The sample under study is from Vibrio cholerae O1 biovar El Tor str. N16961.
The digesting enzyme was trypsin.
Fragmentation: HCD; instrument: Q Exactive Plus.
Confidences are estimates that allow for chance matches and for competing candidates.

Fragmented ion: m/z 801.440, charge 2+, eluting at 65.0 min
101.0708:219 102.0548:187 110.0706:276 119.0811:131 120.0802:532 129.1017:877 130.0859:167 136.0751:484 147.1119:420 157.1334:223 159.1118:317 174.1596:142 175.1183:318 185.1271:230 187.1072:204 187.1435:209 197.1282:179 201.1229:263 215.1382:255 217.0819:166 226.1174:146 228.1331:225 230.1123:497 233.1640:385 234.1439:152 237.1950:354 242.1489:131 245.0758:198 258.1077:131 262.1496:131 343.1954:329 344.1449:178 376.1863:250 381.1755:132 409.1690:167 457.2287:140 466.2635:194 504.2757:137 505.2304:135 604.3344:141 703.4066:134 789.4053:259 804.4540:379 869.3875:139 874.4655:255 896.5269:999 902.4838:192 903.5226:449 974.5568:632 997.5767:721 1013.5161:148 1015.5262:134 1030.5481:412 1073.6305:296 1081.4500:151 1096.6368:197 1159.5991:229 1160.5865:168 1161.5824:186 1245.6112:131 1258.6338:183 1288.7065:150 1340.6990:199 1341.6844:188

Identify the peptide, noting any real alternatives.
AIESGAVAVTVGSALTR
ID confidence: high

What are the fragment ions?
y1 175.12
y6 604.33
y7 703.41
y8 804.45
y9 903.52
y10 974.56
y11 1073.63
y14 1288.71
b2 185.13
a2 157.13
immonium E 102.05